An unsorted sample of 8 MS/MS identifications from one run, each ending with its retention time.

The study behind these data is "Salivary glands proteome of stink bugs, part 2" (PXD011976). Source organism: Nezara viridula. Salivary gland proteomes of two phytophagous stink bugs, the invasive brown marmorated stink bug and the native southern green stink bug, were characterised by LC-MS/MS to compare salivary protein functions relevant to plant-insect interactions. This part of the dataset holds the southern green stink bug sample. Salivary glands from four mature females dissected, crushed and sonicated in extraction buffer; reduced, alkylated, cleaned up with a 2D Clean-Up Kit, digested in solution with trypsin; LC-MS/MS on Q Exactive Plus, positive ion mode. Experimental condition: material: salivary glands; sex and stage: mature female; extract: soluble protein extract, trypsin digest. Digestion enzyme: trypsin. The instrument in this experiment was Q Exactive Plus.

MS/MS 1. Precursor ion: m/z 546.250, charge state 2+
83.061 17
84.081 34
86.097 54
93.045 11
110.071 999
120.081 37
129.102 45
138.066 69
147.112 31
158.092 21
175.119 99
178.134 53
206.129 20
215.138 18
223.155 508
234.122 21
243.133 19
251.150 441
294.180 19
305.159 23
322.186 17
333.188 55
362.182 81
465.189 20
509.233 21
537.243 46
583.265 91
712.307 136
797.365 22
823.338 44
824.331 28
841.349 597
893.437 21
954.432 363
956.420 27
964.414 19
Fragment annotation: y1 +R at 175.119 | y2 +F at 322.186 | y4 +TC[Carbamidomethyl] at 583.265 | y5 +E at 712.307 | y6 +E at 841.349 | y7 +L at 954.432 | b2 +HL at 251.150 | b4 +EE at 509.233 | y1-NH3 at 158.092 | y2-NH3 at 305.159 | y3-NH3 at 465.189 | y6-H2O at 823.338 | b3-H2O at 362.182 | a2 at 223.155 | precursor-H2O 2+ at 537.243 | int. LE-CO at 215.138 | int. LE at 243.133 | L/I immonium at 86.097 | H immonium at 110.071 | F immonium at 120.081
Potential peptides:
1. HLEETC[Carbamidomethyl]FR | 0.99
Elution time: 16.5 minutes

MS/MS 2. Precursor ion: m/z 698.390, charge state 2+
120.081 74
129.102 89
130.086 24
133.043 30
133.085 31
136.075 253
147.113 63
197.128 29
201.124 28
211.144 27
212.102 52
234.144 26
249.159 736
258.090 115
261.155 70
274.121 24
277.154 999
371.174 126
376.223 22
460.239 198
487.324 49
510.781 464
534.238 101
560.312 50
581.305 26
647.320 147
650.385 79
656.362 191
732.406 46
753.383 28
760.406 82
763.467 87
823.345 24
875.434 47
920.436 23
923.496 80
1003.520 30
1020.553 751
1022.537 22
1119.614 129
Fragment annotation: y1 +K at 147.113 | y2 +N at 261.155 | y4 +LL at 487.324 | y5 +Y at 650.385 | y6 +I at 763.467 | y7 +C[Carbamidomethyl] at 923.496 | y8 +P at 1020.553 | y8 2+ at 510.781 | y9 +V at 1119.614 | y9 2+ at 560.312 | b2 +IY at 277.154 | b3 +V at 376.223 | b8 at 1022.537 | y1-H2O at 129.102 | y1-NH3 at 130.086 | y8-NH3 at 1003.520 | a2 at 249.159 | int. VP at 197.128 | int. PC[Carbamidomethyl] at 258.090 | int. C[Carbamidomethyl]I at 274.121 | int. PC[Carbamidomethyl]I at 371.174 | int. PC[Carbamidomethyl]IY at 534.238 | int. PC[Carbamidomethyl]IYL at 647.320 | int. PC[Carbamidomethyl]IYLL at 760.406 | C(cam) immonium at 133.043 | Y immonium at 136.075
Potential peptides:
1. IYVPC[Carbamidomethyl]IYLLNK | 0.99
Elution time: 48.5 minutes

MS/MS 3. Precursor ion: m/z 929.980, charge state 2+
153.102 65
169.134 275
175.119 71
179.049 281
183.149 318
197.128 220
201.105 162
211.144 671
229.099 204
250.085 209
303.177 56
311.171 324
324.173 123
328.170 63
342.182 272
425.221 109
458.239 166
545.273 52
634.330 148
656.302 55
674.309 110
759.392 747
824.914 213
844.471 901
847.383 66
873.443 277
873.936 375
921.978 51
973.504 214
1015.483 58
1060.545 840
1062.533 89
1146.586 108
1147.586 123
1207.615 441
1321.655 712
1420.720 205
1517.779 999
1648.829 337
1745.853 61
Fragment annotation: y1 +R at 175.119 | y2 +Q at 303.177 | y5 +SML at 634.330 | y7 +PL at 844.471 | y8 +E at 973.504 | y9 +S at 1060.545 | y10 +F at 1207.615 | y11 +N at 1321.655 | y12 +V at 1420.720 | y13 +P at 1517.779 | y13 2+ at 759.392 | y14 +M at 1648.829 | y14 2+ at 824.914 | y15 +P at 1745.853 | y15 2+ at 873.443 | b2 +IP at 211.144 | b3 +M at 342.182 | b9 at 1015.483 | b3-H2O at 324.173 | a2 at 183.149 | int. PV-CO at 169.134 | int. PV at 197.128 | int. PM-CO at 201.105 | int. PM at 229.099 | int. PVN at 311.171 | int. MPV at 328.170 | int. PMPV at 425.221 | int. PVNF at 458.239 | int. PVNFS at 545.273 | int. PVNFSE at 674.309
Potential peptides:
1. IPMPVNFSEPLSMLQR | 0.99
Elution time: 56.2 minutes

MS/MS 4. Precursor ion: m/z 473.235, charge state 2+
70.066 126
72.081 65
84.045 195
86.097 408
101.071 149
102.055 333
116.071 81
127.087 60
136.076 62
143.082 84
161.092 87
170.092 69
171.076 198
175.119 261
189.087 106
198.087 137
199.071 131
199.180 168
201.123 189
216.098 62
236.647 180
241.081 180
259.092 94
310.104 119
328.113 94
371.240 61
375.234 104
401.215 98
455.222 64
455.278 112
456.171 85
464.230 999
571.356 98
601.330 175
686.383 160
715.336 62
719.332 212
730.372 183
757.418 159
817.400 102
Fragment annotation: y1 +R at 175.119 | y3 +SL at 375.234 | y4 2+ +P at 236.647 | y5 +E at 601.330 | y6 +E at 730.372 | y7 +S at 817.400 | b2 +QS at 216.098 | b2-H2O at 198.087 | b2-NH3 at 199.071 | b3-NH3 at 328.113 | b4-H2O at 456.171 | a1 at 101.071 | precursor-H2O 2+ at 464.230 | int. SL at 201.123 | int. EE-H2O at 241.081 | int. EE at 259.092 | P immonium at 70.066 | E-H2O immonium at 84.045 | L/I immonium at 86.097 | E immonium at 102.055
Potential peptides:
1. QSEEPSLR | 0.99
Elution time: 14.4 minutes

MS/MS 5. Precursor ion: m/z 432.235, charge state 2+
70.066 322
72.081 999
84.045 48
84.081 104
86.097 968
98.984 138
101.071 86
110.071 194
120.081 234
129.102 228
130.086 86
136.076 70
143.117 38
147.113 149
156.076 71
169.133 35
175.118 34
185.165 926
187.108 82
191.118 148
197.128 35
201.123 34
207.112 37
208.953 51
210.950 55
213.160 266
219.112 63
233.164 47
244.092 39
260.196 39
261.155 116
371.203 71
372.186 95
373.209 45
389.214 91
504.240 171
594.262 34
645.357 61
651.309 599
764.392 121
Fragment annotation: y1 +K at 147.113 | y2 +N at 261.155 | y3 +Q at 389.214 | y4 +D at 504.240 | y5 +F at 651.309 | y6 +L at 764.392 | b2 +VL at 213.160 | y1-H2O at 129.102 | y1-NH3 at 130.086 | y3-H2O at 371.203 | y3-NH3 at 372.186 | a2 at 185.165 | int. DQ at 244.092 | V immonium at 72.081 | Q-NH3 immonium at 84.045 | K-NH3 immonium at 84.081 | L/I immonium at 86.097 | Q immonium at 101.071 | F immonium at 120.081
Potential peptides:
1. VLFDQNK | 0.99
Elution time: 19.8 minutes

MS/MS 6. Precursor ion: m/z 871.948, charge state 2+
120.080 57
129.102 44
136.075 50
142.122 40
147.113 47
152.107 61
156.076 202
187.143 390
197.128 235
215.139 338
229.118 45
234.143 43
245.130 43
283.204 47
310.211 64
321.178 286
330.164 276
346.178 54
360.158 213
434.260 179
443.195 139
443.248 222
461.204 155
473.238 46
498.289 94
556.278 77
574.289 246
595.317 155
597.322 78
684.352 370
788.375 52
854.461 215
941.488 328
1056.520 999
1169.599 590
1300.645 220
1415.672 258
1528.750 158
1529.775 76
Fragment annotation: y1 +K at 147.113 | y2 +S at 234.143 | y3 +S at 321.178 | y4 +L at 434.260 | y5 +Y at 597.322 | y6 +S at 684.352 | y8 +GI at 854.461 | y9 +S at 941.488 | y10 +D at 1056.520 | y11 +I at 1169.599 | y12 +M at 1300.645 | y13 +D at 1415.672 | y14 +L at 1528.750 | b2 +LT at 215.139 | b4 +LD at 443.248 | b5 +M at 574.289 | y1-H2O at 129.102 | b2-H2O at 197.128 | b3-H2O at 310.211 | b5-H2O at 556.278 | a2 at 187.143 | int. LD at 229.118 | int. MI at 245.130 | int. TLD at 330.164 | int. LDM at 360.158 | int. TLDM at 461.204 | Y immonium at 136.075
Potential peptides:
1. LTLDMIDSGISYLSSK | 0.99
Elution time: 53.1 minutes

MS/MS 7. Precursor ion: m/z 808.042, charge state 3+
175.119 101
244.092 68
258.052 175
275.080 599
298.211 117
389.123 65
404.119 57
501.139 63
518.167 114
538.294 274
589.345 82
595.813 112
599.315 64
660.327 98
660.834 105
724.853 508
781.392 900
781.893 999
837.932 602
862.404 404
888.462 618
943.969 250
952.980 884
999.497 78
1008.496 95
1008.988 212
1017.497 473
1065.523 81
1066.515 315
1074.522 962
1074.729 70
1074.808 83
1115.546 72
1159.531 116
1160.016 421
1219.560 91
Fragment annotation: y1 +R at 175.119 | y5 at 589.345 | y9 2+ at 538.294 | y10 2+ +D at 595.813 | y11 2+ +E at 660.327 | y12 2+ +E at 724.853 | y13 2+ +I at 781.392 | y14 2+ +I at 837.932 | y15 2+ +T at 888.462 | y16 2+ +E at 952.980 | y17 2+ +E at 1017.497 | y18 2+ +N at 1074.522 | b2 +NC[Carbamidomethyl] at 275.080 | b3 +N at 389.123 | b4 +E at 518.167 | y16-H2O 2+ at 943.969 | y17-H2O 2+ at 1008.496 | y17-NH3 2+ at 1008.988 | y18-H2O 2+ at 1065.523 | b2-NH3 at 258.052 | b4-NH3 at 501.139 | int. NE at 244.092 | y11 2+ iso1 at 660.834 | y13 2+ iso1 at 781.893
Potential peptides:
1. NC[Carbamidomethyl]NEETIIEEDIC[Carbamidomethyl]GRPLGFR | 0.99
Elution time: 43.5 minutes

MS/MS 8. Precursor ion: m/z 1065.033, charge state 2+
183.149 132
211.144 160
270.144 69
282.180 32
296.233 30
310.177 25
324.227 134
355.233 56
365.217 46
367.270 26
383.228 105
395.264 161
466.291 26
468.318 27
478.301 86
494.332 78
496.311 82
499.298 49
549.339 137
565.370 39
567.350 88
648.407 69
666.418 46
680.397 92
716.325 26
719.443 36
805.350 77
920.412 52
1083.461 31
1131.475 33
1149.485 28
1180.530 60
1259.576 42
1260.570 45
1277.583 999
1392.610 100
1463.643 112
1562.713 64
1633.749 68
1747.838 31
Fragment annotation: y2 +YK at 310.177 | y5 +QDY at 716.325 | y7 +GF at 920.412 | y9 +PY at 1180.530 | y10 +P at 1277.583 | y11 +D at 1392.610 | y12 +A at 1463.643 | y13 +V at 1562.713 | y14 +A at 1633.749 | b3 +TAP at 270.144 | b4 +I at 383.228 | b5 +I at 496.311 | b6 +A at 567.350 | b7 +V at 666.418 | y10-H2O at 1259.576 | b4-H2O at 365.217 | b5-H2O at 478.301 | b6-H2O at 549.339 | b7-H2O at 648.407 | b8-H2O at 719.443 | a4 at 355.233 | a5 at 468.318 | int. PI-CO at 183.149 | int. PI at 211.144 | int. API at 282.180 | int. PII at 324.227 | int. APII at 395.264 | int. PIIAV at 494.332 | int. PIIAVA at 565.370 | y10-H2O iso1 at 1260.570
Potential peptides:
1. TAPIIAVADPPYGFQDYYK | 0.99
Elution time: 48.2 minutes